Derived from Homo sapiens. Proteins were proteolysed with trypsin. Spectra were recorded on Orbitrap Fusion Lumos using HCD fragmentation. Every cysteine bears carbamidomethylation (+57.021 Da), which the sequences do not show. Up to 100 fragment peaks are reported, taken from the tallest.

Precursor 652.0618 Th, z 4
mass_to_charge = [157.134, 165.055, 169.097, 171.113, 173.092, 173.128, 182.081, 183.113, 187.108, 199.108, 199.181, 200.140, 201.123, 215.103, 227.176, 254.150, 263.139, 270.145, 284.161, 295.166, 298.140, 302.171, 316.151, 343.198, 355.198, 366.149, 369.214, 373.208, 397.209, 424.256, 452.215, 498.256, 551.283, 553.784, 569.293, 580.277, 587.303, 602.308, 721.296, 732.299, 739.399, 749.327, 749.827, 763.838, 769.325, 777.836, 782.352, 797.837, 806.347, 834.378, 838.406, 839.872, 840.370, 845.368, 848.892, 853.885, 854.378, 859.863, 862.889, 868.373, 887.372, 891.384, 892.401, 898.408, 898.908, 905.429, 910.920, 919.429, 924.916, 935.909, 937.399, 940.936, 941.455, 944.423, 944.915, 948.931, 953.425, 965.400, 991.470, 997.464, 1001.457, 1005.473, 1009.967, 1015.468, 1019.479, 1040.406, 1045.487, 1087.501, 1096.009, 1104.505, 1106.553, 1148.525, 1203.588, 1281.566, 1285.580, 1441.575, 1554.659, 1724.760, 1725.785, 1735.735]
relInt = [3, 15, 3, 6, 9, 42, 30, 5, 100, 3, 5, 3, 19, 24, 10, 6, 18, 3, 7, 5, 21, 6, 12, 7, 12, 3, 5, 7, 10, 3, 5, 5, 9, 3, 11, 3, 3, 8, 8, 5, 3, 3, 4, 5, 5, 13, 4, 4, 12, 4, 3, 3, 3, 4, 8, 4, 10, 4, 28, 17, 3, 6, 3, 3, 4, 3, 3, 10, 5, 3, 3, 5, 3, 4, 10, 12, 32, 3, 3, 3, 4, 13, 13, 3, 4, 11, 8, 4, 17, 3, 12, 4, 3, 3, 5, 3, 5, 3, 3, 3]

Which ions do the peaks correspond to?
mz,ion
171.113,IG internal
173.092,TA internal
173.128,VT-CO internal
182.081,y1
183.113,VT-H2O internal
187.108,a2
201.123,VT internal
215.103,b2
284.161,TVT-H2O internal
295.166,y2
298.140,b3-H2O
302.171,TVT internal
316.151,b3
343.198,TAIG internal
373.208,TVTA internal
397.209,b4-H2O
498.256,b5-H2O
569.293,b6-H2O
587.303,b6
739.399,b8-H2O
782.352,y12++
859.863,y14-NH3++
868.373,y14++
891.384,y7
924.916,y15++
944.423,y16-H2O++
944.915,y16-NH3++
953.425,y16++
1009.967,y17++
1019.479,y8
1045.487,y18++
1087.501,y19-NH3++
1096.009,y19++
1148.525,y9
1285.580,y10
1735.735,y14

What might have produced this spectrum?
DVTVTAIGIGDMFHEKHESENLY (99%)

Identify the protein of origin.
Collagen alpha-2(VI) chain (COL6A2, P12110), residues 751 to 773.